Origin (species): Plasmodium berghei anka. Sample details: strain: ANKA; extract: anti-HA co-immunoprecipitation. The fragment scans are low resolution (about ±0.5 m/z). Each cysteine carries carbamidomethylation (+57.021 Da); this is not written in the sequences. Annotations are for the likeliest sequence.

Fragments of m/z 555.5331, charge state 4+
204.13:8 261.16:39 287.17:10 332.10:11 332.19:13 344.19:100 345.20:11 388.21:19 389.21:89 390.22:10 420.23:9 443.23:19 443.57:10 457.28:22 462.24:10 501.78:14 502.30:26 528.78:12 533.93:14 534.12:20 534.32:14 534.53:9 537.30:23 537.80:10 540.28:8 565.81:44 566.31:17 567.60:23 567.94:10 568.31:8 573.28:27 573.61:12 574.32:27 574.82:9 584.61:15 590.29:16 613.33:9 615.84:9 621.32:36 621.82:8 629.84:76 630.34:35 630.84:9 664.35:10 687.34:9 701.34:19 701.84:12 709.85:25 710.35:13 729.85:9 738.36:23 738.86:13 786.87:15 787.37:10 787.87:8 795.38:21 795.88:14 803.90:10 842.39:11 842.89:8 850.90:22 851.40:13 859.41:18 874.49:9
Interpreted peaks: no ion series assigned
Likeliest peptide: none found